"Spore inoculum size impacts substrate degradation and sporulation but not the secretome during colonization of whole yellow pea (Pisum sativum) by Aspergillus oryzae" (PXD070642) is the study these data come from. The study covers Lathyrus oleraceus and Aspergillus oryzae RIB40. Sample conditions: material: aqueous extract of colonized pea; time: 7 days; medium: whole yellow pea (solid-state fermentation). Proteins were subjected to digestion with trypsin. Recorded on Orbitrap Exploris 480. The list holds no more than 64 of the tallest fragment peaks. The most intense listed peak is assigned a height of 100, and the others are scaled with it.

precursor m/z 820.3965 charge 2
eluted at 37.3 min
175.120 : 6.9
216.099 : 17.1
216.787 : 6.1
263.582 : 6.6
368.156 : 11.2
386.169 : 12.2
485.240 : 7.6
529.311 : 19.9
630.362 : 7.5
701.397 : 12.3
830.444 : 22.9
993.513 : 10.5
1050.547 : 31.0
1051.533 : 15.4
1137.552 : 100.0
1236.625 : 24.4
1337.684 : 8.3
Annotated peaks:
  175.120 y1 +R
  529.311 y5
  630.362 y6 +T
  701.397 y7 +A
  830.444 y8 +E
  993.513 y9 +Y
  1137.552 y11 +SG
  1236.625 y12 +V
  1337.684 y13 +T
  216.099 b2 +TN
  386.169 b4-H2O
  485.240 b5-H2O
Suggested sequence: TNSTVSGYEATPSGLR
Chance of being right: 0.99
Share of listed intensity explained: 78%
Backbone bonds with an ion: 10 of 15
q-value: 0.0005
Protein match: Malate dehydrogenase (AO090005000438, Q2USG3)
Location: 72-87
Organism: Aspergillus oryzae
Specificity: one end was not made by the enzyme